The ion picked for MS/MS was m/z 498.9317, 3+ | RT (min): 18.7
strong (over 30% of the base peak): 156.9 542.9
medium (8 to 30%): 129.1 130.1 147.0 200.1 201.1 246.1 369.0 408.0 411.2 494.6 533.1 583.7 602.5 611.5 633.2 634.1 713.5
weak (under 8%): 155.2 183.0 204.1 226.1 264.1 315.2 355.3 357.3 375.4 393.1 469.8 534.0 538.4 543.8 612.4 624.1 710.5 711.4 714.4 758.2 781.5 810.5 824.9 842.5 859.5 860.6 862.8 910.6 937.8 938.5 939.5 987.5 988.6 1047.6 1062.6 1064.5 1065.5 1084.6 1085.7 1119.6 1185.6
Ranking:
1. SWHPQTLRNVEK (prob. 0.99)
Molecular formula: C66H103N21O19 | Protein match: Pre-mRNA-splicing factor CWC25 homolog (Cwc25, Q9DBF7) | Protein's organism: Mus musculus | Observed mass: 1493.773 Da | Order taken from the database: S1-W2, L7-E11
Assignments: y9 2+ (542.9), y10 2+ (611.5), y10 3+ (408.0), y10-H2O 2+ (602.5), y1-NH3 (130.1), y1-H2O (129.1), a2 (246.1), y1 (147.0), b3 (411.2), b6 2+ (369.0), y8 2+ (494.6), y7 (859.5), y8 (987.5), y3-H2O (357.3), y7 isotope (860.6), b3-H2O (393.1), y9 (1084.6)

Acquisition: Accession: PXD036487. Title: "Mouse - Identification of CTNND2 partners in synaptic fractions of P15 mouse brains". Sample origin: Mus musculus. Conditions of this sample: strain: Swiss; material: brain synaptic membrane fraction; time: postnatal day 15. Digestion: trypsin. Spectra were acquired by HCD fragmentation; the instrument was Orbitrap Fusion. The fragment scans are low resolution (about ±0.5 m/z).